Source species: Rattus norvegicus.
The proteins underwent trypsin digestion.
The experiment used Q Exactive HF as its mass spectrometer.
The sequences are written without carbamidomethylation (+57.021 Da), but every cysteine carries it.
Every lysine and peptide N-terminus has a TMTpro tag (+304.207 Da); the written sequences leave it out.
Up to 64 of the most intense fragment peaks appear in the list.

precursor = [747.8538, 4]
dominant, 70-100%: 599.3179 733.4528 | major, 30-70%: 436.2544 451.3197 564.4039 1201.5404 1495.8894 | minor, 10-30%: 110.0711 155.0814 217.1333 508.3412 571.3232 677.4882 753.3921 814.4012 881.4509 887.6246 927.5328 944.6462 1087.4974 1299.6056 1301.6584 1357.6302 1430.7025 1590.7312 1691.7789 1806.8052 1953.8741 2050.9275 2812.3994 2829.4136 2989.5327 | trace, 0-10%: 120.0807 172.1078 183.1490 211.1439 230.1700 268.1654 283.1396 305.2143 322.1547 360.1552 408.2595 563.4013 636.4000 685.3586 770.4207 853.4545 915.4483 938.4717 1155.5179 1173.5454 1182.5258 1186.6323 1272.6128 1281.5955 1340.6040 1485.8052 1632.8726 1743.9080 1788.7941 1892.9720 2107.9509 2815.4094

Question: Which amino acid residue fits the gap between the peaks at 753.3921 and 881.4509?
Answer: Gap of 128.0588 observed, consistent with residue mass 128.0586 for glutamine (Q).

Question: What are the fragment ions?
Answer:
y(1): 451.3197
y(2): 508.3412
y(3): 636.4000
y(4): 733.4528
y(6): 927.5328
y(8): 1186.6323
y(9): 1301.6584
y(10): 1430.7025
y(11): 1590.7312
y(12): 1691.7789
y(13): 1806.8052
y(14): 1953.8741
y(15): 2050.9275
y(16): 2107.9509
b(1): 436.2544
b(2): 599.3179
b(4): 753.3921
b(5): 881.4509
b(6): 938.4717
y(13)-H2O: 1788.7941
a(1): 408.2595
a(2): 571.3232
a(5): 853.4545
int. PG: 155.0814
int. PGQ: 283.1396
int. PFD: 360.1552
immonium H: 110.0711
immonium F: 120.0807
tag ion: 305.2143

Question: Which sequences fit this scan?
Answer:
  MYPGQGPFDTCEDCVGHPQGK (prob. 99%)
Likely also present: HNEETGDNVGPLIIK (3+), giving y(2) 564.4039, y(3) 677.4882, b(3) 685.3586, b(4) 814.4012, y(5) 887.6246, b(5) 915.4483, y(6) 944.6462, b(7) 1087.4974, b(8) 1201.5404, b(10) 1357.6302